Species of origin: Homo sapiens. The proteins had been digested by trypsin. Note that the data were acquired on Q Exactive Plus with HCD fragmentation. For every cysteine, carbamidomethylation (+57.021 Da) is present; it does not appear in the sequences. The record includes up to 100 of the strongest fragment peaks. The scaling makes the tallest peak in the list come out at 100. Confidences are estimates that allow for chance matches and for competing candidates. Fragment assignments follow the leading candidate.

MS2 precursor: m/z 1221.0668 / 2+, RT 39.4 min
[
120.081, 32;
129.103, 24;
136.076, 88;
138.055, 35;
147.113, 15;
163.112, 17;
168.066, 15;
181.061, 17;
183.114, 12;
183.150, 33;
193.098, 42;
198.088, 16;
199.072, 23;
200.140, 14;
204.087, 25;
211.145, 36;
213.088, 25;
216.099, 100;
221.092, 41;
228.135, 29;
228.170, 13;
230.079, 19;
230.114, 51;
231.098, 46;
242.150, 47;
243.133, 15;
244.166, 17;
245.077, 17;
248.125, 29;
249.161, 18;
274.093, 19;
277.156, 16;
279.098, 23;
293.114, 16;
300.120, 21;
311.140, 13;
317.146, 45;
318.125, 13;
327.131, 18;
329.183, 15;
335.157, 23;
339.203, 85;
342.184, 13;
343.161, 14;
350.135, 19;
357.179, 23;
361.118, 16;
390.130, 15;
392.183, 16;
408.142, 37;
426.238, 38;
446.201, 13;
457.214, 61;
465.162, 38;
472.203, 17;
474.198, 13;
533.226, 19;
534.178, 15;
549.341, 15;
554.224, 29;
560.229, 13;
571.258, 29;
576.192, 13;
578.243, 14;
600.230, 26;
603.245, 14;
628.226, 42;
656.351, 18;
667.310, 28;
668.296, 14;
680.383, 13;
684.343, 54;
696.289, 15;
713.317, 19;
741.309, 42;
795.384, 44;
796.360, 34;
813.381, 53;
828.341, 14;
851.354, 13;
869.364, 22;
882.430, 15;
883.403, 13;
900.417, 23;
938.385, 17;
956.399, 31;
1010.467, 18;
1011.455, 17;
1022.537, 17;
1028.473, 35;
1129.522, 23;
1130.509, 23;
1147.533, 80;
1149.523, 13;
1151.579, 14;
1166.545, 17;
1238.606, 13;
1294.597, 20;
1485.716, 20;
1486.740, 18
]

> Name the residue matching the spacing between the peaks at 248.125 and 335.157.
The distance between the peaks is 87.032, which fits the residue mass of serine (S), 87.032.

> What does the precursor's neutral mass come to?
The m/z less the proton mass (1.00728), all multiplied by 2, is 2440.119 Da.

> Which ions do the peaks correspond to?
248.125 [y2 +QT], 335.157 [y3 +S], 1147.533 [y10], 1485.716 [y13 +PLQ], 221.092 [b2 +GY], 350.135 [b3 +E], 465.162 [b4 +D], 628.226 [b5 +Y], 741.309 [b6 +L], 869.364 [b7 +Q], 956.399 [b8 +S], 1166.545 [b10 +PL], 1294.597 [b11 +Q], 230.114 [y2-H2O], 231.098 [y2-NH3], 317.146 [y3-H2O], 1129.522 [y10-H2O], 1130.509 [y10-NH3], 851.354 [b7-H2O], 938.385 [b8-H2O], 193.098 [a2], 600.230 [a5], 713.317 [a6], 329.183 [internal LQS], 339.203 [internal PLQ], 342.184 [internal PLM], 343.161 [internal DNL], 357.179 [internal NLE], 361.118 [internal MDN], 390.130 [internal YED-H2O], 392.183 [internal DYL], 408.142 [internal YED], 426.238 [internal LQSP], 457.214 [internal PLMD], 472.203 [internal DNLE], 549.341 [internal PLQPL], 571.258 [internal PLMDN], 680.383 [internal PLQPLM], 684.343 [internal PLMDNL], 136.076 [Y immonium]

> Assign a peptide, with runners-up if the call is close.
GYEDYLQSPLQPLMDNLESQT
Est. probability: 98%

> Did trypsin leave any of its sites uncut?
It has none.

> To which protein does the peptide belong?
Protein arginine N-methyltransferase 5 (PRMT5, O14744), residues 303 to 323.